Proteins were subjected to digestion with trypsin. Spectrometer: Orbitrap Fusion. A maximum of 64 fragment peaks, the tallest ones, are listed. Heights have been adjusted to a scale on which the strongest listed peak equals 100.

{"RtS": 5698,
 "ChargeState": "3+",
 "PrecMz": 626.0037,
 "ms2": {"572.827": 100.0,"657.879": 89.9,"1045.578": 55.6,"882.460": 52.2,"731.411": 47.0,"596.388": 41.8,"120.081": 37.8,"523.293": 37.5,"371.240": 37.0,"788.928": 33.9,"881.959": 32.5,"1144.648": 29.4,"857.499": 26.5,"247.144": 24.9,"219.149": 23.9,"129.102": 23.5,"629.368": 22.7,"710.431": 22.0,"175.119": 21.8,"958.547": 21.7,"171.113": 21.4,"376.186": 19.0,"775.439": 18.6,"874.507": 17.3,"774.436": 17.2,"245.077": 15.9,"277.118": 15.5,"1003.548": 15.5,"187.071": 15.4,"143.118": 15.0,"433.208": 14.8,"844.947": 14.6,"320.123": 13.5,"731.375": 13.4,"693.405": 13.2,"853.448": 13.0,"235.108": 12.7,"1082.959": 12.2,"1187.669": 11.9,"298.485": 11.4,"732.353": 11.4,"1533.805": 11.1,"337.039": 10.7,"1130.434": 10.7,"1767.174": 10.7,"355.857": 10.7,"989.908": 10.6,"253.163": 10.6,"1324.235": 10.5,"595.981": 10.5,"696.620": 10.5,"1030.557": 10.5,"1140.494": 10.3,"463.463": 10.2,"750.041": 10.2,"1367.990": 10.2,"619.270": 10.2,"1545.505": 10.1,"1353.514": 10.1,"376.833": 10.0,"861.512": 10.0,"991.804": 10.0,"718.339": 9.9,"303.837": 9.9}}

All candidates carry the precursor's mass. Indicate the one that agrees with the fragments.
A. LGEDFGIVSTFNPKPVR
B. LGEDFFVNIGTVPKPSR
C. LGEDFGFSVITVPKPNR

Choice A, LGEDFGIVSTFNPKPVR. Matching b and y ions: 19 for A, 7 for B and 10 for C.

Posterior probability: 99%
Fragment matches: 120.08 = immonium F | 143.12 = a(2) | 171.11 = b(2) | 175.12 = y(1) | 187.07 = GE internal | 245.08 = ED internal | 320.12 = DFG internal | 371.24 = y(3) | 433.21 = DFGI internal | 523.29 = y(9)²⁺ | 572.83 = y(10)²⁺ | 596.39 = y(5) | 619.27 = b(6) | 629.37 = y(11)²⁺ | 657.88 = y(12)²⁺ | 693.41 = y(6)-NH3 | 710.43 = y(6) | 731.41 = y(13)²⁺ | 732.35 = b(7) | 788.93 = y(14)²⁺ | 853.45 = y(15)²⁺ | 857.50 = y(7) | 881.96 = y(16)²⁺ | 882.46 = y(16)²⁺ M+1 | 958.55 = y(8) | 1045.58 = y(9) | 1144.65 = y(10)